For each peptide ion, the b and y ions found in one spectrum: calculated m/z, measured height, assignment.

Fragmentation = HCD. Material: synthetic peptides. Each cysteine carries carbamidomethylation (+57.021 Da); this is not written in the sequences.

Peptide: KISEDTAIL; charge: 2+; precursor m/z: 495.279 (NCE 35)
Mz 132.102 Int 89 (y1)
Mz 242.186 Int 3 (b2)
Mz 245.186 Int 25 (y2)
Mz 329.218 Int 3 (b3)
Mz 337.671 Int 2 (b6++)
Mz 458.261 Int 4 (b4)
Mz 573.288 Int 13 (b5)
Mz 674.336 Int 20 (b6)
Mz 745.373 Int 100 (b7)
Mz 858.457 Int 19 (b8)

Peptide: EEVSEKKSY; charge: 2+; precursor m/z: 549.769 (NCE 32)
Mz 182.081 Int 29 (y1)
Mz 259.092 Int 100 (b2)
Mz 269.113 Int 31 (y2)
Mz 371.193 Int 19 (y6++)
Mz 397.208 Int 41 (y3)
Mz 420.727 Int 53 (y7++)
Mz 459.232 Int 27 (b8++)
Mz 485.248 Int 20 (y8++)
Mz 525.303 Int 37 (y4)
Mz 654.346 Int 25 (y5)
Mz 741.378 Int 87 (y6)
Mz 830.425 Int 15 (b7)
Mz 840.446 Int 60 (y7)
Mz 917.457 Int 26 (b8)

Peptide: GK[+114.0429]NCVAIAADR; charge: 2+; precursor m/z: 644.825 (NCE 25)
Mz 175.119 Int 11 (y1)
Mz 290.146 Int 7 (y2)
Mz 300.167 Int 31 (b2)
Mz 361.183 Int 20 (y3)
Mz 414.210 Int 14 (b3)
Mz 432.220 Int 60 (y4)
Mz 545.304 Int 23 (y5)
Mz 574.240 Int 7 (b4)
Mz 616.341 Int 78 (y6)
Mz 673.309 Int 16 (b5)
Mz 715.410 Int 25 (y7)
Mz 744.346 Int 13 (b6)
Mz 857.430 Int 35 (b7)
Mz 875.440 Int 32 (y8)
Mz 928.467 Int 12 (b8)
Mz 989.483 Int 100 (y9)
Mz 999.504 Int 11 (b9)

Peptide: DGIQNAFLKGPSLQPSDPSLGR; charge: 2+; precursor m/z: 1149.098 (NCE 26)
Mz 175.119 Int 1 (y1)
Mz 232.140 Int 2 (y2)
Mz 529.309 Int 100 (y5)
Mz 599.278 Int 7 (b6)
Mz 719.886 Int 2 (y14++)
Mz 746.347 Int 7 (b7)
Mz 776.428 Int 1 (y15++)
Mz 828.421 Int 17 (y8)
Mz 849.962 Int 1 (y16++)
Mz 859.431 Int 6 (b8)
Mz 885.481 Int 2 (y17++)
Mz 942.502 Int 3 (y18++)
Mz 956.480 Int 3 (y9)
Mz 987.526 Int 3 (b9)
Mz 1006.532 Int 3 (y19++)
Mz 1044.547 Int 7 (b10)
Mz 1091.584 Int 18 (y21++)
Mz 1253.648 Int 10 (y12)
Mz 1310.670 Int 30 (y13)
Mz 1341.716 Int 2 (b13)
Mz 1438.765 Int 8 (y14)
Mz 1469.775 Int 6 (b14)
Mz 1551.849 Int 5 (y15)
Mz 1653.859 Int 3 (b16)
Mz 1698.917 Int 3 (y16)
Mz 1768.886 Int 26 (b17)

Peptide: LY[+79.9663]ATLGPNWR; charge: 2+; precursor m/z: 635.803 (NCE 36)
Mz 175.119 Int 90 (y1)
Mz 357.121 Int 100 (b2)
Mz 361.198 Int 5 (y2)
Mz 428.158 Int 29 (b3)
Mz 529.206 Int 5 (b4)
Mz 572.294 Int 26 (y4)
Mz 629.315 Int 93 (y5)
Mz 742.399 Int 37 (y6)
Mz 843.447 Int 40 (y7)
Mz 914.484 Int 74 (y8)
Mz 1157.514 Int 25 (y9)

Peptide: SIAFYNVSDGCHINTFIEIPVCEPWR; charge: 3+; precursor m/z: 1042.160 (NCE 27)
Mz 201.123 Int 15 (b2)
Mz 272.160 Int 21 (b3)
Mz 419.229 Int 5 (b4)
Mz 458.251 Int 7 (y3)
Mz 472.226 Int 12 (y7++)
Mz 528.768 Int 3 (y8++)
Mz 587.294 Int 2 (y4)
Mz 696.335 Int 2 (b6)
Mz 747.324 Int 6 (y5)
Mz 795.404 Int 4 (b7)
Mz 840.378 Int 2 (b15++)
Mz 846.393 Int 3 (y6)
Mz 913.912 Int 3 (b16++)
Mz 943.445 Int 100 (y7)
Mz 1034.975 Int 3 (b18++)
Mz 1056.530 Int 13 (y8)
Mz 1064.509 Int 5 (y17++)
Mz 1122.022 Int 3 (y18++)
Mz 1165.538 Int 11 (y19++)
Mz 1185.572 Int 18 (y9)
Mz 1215.073 Int 4 (y20++)
Mz 1272.094 Int 14 (y21++)
Mz 1298.656 Int 11 (y10)
Mz 1353.626 Int 13 (y22++)
Mz 1427.160 Int 6 (y23++)
Mz 1445.725 Int 6 (y11)
Mz 1462.678 Int 7 (y24++)
Mz 1546.772 Int 3 (y12)
Mz 1660.815 Int 5 (y13)
Mz 1773.899 Int 2 (y14)

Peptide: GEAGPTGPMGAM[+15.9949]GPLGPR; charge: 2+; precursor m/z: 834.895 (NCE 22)
Mz 187.071 Int 4 (b2)
Mz 272.172 Int 8 (y2)
Mz 315.130 Int 7 (b4)
Mz 329.193 Int 15 (y3)
Mz 513.230 Int 20 (b6)
Mz 539.330 Int 5 (y5)
Mz 550.273 Int 4 (y11++)
Mz 570.252 Int 32 (b7)
Mz 578.784 Int 6 (y12++)
Mz 596.352 Int 14 (y6)
Mz 677.834 Int 100 (y14++)
Mz 706.345 Int 98 (y15++)
Mz 741.863 Int 88 (y16++)
Mz 743.387 Int 14 (y7)
Mz 798.345 Int 13 (b9)
Mz 806.385 Int 2 (y17++)
Mz 814.424 Int 9 (y8)
Mz 855.367 Int 4 (b10)
Mz 871.445 Int 32 (y9)
Mz 926.404 Int 7 (b11)
Mz 1002.486 Int 3 (y10)
Mz 1073.439 Int 9 (b12)
Mz 1099.539 Int 71 (y11)
Mz 1130.460 Int 4 (b13)
Mz 1156.560 Int 44 (y12)
Mz 1257.608 Int 9 (y13)
Mz 1340.597 Int 8 (b15)
Mz 1354.661 Int 11 (y14)
Mz 1397.619 Int 5 (b16)
Mz 1411.682 Int 4 (y15)

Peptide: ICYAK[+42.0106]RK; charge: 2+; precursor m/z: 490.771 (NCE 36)
Mz 147.113 Int 18 (y1)
Mz 272.682 Int 2 (y4++)
Mz 274.122 Int 21 (b2)
Mz 303.214 Int 7 (y2)
Mz 354.214 Int 6 (y5++)
Mz 434.229 Int 56 (y6++)
Mz 473.319 Int 8 (y3)
Mz 544.357 Int 41 (y4)
Mz 707.420 Int 100 (y5)
Mz 867.451 Int 69 (y6)

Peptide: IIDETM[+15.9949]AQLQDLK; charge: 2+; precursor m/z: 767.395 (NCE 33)
Mz 147.113 Int 40 (y1)
Mz 227.175 Int 82 (b2)
Mz 260.197 Int 60 (y2)
Mz 342.202 Int 59 (b3)
Mz 375.224 Int 49 (y3)
Mz 471.245 Int 12 (b4)
Mz 481.752 Int 4 (y8++)
Mz 503.282 Int 54 (y4)
Mz 532.276 Int 13 (y9++)
Mz 572.293 Int 8 (b5)
Mz 596.798 Int 1 (y10++)
Mz 616.366 Int 67 (y5)
Mz 654.311 Int 3 (y11++)
Mz 710.853 Int 3 (y12++)
Mz 719.328 Int 4 (b6)
Mz 744.425 Int 36 (y6)
Mz 790.365 Int 5 (b7)
Mz 815.462 Int 79 (y7)
Mz 918.424 Int 9 (b8)
Mz 962.498 Int 43 (y8)
Mz 1031.508 Int 3 (b9)
Mz 1063.545 Int 45 (y9)
Mz 1192.588 Int 23 (y10)
Mz 1307.615 Int 100 (y11)
Mz 1420.699 Int 7 (y12)

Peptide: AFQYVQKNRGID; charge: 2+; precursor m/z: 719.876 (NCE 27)
Mz 219.113 Int 32 (b2)
Mz 347.171 Int 100 (b3)
Mz 460.251 Int 11 (y4)
Mz 465.262 Int 6 (y8++)
Mz 510.235 Int 51 (b4)
Mz 546.793 Int 37 (y9++)
Mz 568.304 Int 29 (b9++)
Mz 574.294 Int 50 (y5)
Mz 596.815 Int 24 (b10++)
Mz 609.303 Int 32 (b5)
Mz 610.823 Int 90 (y10++)
Mz 653.357 Int 88 (b11++)
Mz 684.357 Int 44 (y11++)
Mz 702.389 Int 57 (y6)
Mz 737.362 Int 9 (b6)
Mz 830.448 Int 78 (y7)
Mz 929.516 Int 59 (y8)
Mz 979.500 Int 4 (b8)
Mz 1092.580 Int 57 (y9)
Mz 1220.638 Int 16 (y10)

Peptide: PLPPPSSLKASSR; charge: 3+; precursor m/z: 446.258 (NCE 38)
Mz 175.119 Int 11 (y1)
Mz 211.144 Int 14 (b2)
Mz 262.151 Int 1 (y2)
Mz 274.661 Int 3 (y5++)
Mz 349.183 Int 9 (y3)
Mz 374.719 Int 4 (y7++)
Mz 418.235 Int 10 (y8++)
Mz 420.220 Int 29 (y4)
Mz 466.762 Int 66 (y9++)
Mz 515.288 Int 100 (y10++)
Mz 548.315 Int 17 (y5)
Mz 563.814 Int 10 (y11++)
Mz 661.399 Int 6 (y6)
Mz 748.431 Int 11 (y7)
Mz 835.463 Int 22 (y8)
Mz 932.516 Int 58 (y9)
Mz 1029.569 Int 15 (y10)